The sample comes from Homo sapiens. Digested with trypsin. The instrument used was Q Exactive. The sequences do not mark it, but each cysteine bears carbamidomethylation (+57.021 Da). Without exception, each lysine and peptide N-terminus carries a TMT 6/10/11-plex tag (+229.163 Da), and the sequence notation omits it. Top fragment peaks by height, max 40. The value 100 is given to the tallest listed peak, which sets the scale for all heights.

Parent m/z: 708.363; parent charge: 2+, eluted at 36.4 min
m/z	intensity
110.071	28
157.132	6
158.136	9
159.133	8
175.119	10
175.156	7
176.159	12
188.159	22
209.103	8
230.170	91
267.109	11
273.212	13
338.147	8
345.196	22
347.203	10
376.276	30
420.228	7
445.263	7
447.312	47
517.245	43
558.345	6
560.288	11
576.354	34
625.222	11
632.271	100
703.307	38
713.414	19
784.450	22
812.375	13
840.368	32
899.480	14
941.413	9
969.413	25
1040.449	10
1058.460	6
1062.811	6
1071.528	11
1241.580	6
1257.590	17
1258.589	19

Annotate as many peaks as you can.
  376.276 y1 +K
  447.312 y2 +A
  576.354 y3 +E
  713.414 y4 +H
  784.450 y5 +A
  899.480 y6 +D
  1071.528 y8 +GD
  345.196 b1 +D
  517.245 b3 +GD
  632.271 b4 +D
  703.307 b5 +A
  840.368 b6 +H
  969.413 b7 +E
  1040.449 b8 +A
  558.345 y3-H2O
  812.375 a6
  941.413 a7
  209.103 internal AH
  267.109 internal HE
  338.147 internal AHE
  110.071 Imm-H
  230.170 cleaved tag

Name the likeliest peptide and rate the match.
DGDDAHEAK (secure)

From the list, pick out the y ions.
y1, y2, y3, y4, y5, y6 and y8.

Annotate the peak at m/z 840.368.
At m/z 840.368 the ion is b6, which denotes the first 6 residues (DGDDAH), charge 1+.

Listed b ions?
b1, b3, b4, b5, b6, b7 and b8.